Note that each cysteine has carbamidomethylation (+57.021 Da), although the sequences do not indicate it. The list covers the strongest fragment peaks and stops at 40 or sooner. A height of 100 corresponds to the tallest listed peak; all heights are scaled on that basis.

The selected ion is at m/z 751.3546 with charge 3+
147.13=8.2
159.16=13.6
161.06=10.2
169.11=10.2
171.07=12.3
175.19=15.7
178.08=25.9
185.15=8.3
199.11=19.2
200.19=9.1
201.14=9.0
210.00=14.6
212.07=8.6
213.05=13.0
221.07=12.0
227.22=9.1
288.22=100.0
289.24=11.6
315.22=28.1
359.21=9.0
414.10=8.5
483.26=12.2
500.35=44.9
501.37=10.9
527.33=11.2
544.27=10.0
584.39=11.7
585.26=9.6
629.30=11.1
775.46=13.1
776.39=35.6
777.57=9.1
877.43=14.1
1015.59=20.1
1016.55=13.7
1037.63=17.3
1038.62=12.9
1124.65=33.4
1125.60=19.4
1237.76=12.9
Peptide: TSAGNIGEDGILSCTFEPDIR
Confidence: 99%
Also possible: none
Formula: C94H150N26O36S
Calculated monoisotopic mass: 2251.0427 Da
Error: -0.3 ppm
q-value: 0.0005
Cleavage: one end was not made by the enzyme
Residues the ladder does not order: T1-I6, G7-I11, P18-D19
Marked peaks:
a2	161.06
b2-H2O	171.07
y1	175.19
y2	288.22
y5^2+	315.22
y4-NH3	483.26
y4	500.35
y4 isotope	501.37
b6-NH3	527.33
b6	544.27
b7-NH3	584.39
y5	629.30
y6	776.39
y6 isotope	777.57
y7	877.43
b11	1015.59
b11 isotope	1016.55
y8	1037.63
y8 isotope	1038.62
y9	1124.65
y9 isotope	1125.60
y10	1237.76

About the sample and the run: The digestion used trypsin. Fragment ions were generated by HCD. Fragment m/z values are accurate only to about 0.5.